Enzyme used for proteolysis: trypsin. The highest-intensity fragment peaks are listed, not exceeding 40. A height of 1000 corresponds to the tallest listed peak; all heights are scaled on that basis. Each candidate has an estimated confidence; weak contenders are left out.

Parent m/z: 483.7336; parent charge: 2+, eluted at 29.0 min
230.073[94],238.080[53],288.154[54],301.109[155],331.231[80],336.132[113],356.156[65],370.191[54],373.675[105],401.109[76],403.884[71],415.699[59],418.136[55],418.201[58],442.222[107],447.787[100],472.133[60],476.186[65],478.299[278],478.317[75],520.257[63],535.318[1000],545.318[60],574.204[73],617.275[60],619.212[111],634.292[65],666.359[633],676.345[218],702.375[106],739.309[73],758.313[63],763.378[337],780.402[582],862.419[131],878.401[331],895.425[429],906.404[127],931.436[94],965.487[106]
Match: ADNMGFALK, probability 99%
Modified residues: none
Molecular formula: C42H67N11O13S
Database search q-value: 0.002
Observed mass: 965.453 Da
Cleavage: one end was not made by the enzyme
Order taken from the database: A7-K9
Annotated peaks:
331.231  y3
478.299  y4
535.318  y5
666.359  y6
780.402  y7
895.425  y8
301.109  b3
763.378  y7-17
878.401  y8-17
619.212  b6-17
230.073  internal DN
336.132  internal MGF
418.136  internal DNMG